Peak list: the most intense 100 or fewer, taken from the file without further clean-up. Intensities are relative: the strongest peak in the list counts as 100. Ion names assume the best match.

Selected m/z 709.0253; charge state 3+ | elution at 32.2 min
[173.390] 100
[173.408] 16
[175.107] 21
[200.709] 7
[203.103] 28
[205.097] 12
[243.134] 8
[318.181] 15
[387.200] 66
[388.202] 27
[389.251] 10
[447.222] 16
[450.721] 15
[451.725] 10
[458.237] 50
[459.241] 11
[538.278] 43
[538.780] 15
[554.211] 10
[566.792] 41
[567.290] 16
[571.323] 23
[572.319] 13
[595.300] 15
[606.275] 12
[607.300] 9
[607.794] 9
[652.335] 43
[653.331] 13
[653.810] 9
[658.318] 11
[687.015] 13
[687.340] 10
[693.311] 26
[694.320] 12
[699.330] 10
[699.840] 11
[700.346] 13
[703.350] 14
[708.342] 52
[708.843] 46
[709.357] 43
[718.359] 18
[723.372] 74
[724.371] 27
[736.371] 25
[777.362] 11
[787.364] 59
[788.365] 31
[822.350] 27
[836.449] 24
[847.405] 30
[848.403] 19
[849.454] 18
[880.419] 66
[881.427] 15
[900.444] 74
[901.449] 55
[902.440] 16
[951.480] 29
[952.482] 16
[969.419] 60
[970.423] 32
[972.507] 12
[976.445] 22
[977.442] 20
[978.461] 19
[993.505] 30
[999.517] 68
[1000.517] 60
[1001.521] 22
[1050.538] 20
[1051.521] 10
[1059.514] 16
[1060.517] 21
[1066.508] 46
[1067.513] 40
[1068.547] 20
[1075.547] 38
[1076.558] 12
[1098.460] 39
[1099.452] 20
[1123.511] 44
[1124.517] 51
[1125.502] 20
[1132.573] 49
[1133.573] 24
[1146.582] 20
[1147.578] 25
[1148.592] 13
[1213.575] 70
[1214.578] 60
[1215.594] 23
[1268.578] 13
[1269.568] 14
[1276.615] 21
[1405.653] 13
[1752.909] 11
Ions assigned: y3 (389.251), y9++ (538.278), y9++ M+1 (538.780), y10++ (566.792), y10++ M+1 (567.290), y5-H2O (571.323), y13-H2O++ (700.346), precursor-NH3+++ (703.350), y6-H2O (718.359), y6 (736.371), y7 (849.454), b9 (880.419), b9 M+1 (881.427), b10 (993.505), b11 (1050.538), y9 (1075.547), y9 M+1 (1076.558), y10 (1132.573), y10 M+1 (1133.573), b12 (1147.578), b13 (1276.615)
Peptide call: HITVAEGDGIGPEIM[Oxidation]EATLR (good)
Mods: oxidation on M15
Calculated monoisotopic mass: 2124.0521 Da
Precursor mass error: +0.9 ppm
Matched intensity: 20%
Cleavages seen: 7 of 19
From protein: Isocitrate dehydrogenase [NADP] (icd1, A0A0D8FWG7)
Location: 8-27
Protein's organism: Ferrimicrobium acidiphilum
Observed mass: 2124.054 Da
Likely co-fragmented peptide: VRESGEELVFEEM[Oxidation]LAPDR, charge 3, m/z 708.01; its peaks: y3 (387.200), y4 (458.237), b6 (658.318), b7 (787.364), y7 (847.405), b8 (900.444), y8 (976.445), b9 (999.517), y9 (1123.511), b10 (1146.582)

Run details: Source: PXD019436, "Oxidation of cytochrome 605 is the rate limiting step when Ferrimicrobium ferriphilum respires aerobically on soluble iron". This sample is of Ferrimicrobium acidiphilum DSM 19497 origin. The sample: run type: fraction series; strain: DSM 19497; material: cells; fraction: basic reverse phase fraction 06. Digestion protease: trypsin. The fragmentation method was HCD, and the measurements were made on Orbitrap Fusion.